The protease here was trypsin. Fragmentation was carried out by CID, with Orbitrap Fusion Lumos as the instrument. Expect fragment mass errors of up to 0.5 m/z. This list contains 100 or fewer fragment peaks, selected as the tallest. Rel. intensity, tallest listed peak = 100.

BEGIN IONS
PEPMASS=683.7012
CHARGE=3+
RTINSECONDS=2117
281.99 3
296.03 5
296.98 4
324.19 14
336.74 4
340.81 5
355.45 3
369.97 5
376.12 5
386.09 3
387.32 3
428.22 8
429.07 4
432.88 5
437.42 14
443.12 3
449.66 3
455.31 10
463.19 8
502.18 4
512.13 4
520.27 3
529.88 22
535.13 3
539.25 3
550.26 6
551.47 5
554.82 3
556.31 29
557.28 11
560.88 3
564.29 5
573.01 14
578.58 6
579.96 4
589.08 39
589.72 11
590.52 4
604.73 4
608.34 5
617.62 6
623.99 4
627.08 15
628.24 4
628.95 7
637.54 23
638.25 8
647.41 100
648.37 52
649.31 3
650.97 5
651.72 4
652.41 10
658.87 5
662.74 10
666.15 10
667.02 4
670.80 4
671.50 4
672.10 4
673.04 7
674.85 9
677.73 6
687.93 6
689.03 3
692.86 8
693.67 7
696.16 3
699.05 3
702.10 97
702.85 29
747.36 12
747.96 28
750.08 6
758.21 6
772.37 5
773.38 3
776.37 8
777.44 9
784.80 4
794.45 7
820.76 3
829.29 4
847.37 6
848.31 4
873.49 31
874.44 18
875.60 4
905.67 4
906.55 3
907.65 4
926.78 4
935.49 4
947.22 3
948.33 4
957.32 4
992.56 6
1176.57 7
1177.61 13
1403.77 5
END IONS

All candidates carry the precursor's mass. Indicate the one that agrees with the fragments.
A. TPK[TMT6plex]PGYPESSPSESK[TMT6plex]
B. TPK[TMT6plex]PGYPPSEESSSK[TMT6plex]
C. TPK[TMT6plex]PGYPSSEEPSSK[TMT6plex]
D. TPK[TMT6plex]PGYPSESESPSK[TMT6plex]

Option C.

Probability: 99%
Ions assigned:
- y4^2+, 324.19
- b6^2+, 437.42
- y2, 463.19
- y3, 550.26
- b3, 556.31
- b3 M+1, 557.28
- b9^2+, 573.01
- y9^2+, 589.08
- b10^2+, 637.54
- y4, 647.41
- y4 M+1, 648.37
- b11-18^2+, 692.86
- b11^2+, 702.10
- y12^2+, 747.36
- y5, 776.37
- b6, 873.49
- b6 M+1, 874.44
- y7, 992.56
- y9, 1176.57